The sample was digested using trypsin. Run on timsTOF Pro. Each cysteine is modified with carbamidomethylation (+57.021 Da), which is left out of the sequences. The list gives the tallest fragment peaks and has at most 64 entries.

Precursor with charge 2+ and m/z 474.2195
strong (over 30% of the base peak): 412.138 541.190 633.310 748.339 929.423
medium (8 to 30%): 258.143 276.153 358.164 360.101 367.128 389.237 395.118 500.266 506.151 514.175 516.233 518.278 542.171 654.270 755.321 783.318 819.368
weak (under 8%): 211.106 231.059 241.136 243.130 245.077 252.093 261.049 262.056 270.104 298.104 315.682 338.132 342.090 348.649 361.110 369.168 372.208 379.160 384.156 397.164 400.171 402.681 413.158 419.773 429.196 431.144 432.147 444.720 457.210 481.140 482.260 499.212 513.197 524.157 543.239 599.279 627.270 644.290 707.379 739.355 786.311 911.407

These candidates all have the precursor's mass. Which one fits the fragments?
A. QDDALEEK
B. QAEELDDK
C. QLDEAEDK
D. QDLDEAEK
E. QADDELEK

E - QADDELEK.

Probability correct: 0.99
Peak annotations:
y2 +EK	276.153
y3 +L	389.237
y4 +E	518.278
y5 +D	633.310
y6 +D	748.339
y7 +A	819.368
y2-H2O	258.143
y3-NH3	372.208
y4-H2O	500.266
b3-NH3	298.104
b4-H2O	412.138
b5-H2O	541.190
b5-NH3	542.171
b6-H2O	654.270
b7-H2O	783.318
int(DD)	231.059
int(EL)	243.130
int(DE)	245.077
int(DDE-H2O)	342.090
int(DDE)	360.101